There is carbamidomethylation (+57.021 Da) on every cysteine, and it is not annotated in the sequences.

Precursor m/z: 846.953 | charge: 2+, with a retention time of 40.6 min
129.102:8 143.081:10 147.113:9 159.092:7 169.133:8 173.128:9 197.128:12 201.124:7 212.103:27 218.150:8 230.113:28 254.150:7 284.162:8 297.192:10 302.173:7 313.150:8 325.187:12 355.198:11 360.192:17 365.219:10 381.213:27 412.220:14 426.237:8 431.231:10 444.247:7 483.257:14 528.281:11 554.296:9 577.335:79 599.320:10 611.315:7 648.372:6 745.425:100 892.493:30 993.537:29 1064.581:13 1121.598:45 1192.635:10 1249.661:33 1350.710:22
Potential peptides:
1. AASLTGAGATFPAPVYAK (prob. 99%)
Mods: none; Cleavages seen: 15 of 17; Cleavage: one end was not made by the enzyme; Order not shown by the fragments: P14-V15
Explained peaks: y1-H2O 129.102, b2 143.081, y1 147.113, internal PV-CO 169.133, internal PV 197.128, y2-NH3 201.124, b3-H2O 212.103, y2 218.150, b3 230.113, internal SLT-H2O 284.162, internal SLT 302.173, b4-H2O 325.187, internal PVY 360.192, internal PAPV 365.219, y3 381.213, b5-H2O 426.237, internal APVY 431.231, b5 444.247, b6-H2O 483.257, internal PAPVY 528.281, b7-H2O 554.296, y5 577.335, internal PAPVYA 599.320, b8-H2O 611.315, y6 648.372, y7 745.425, y8 892.493, y9 993.537, y10 1064.581, y11 1121.598, y12 1192.635, y13 1249.661, y14 1350.710

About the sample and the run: Protease used: trypsin. Fragmentation was carried out by HCD, with Q Exactive HF as the instrument.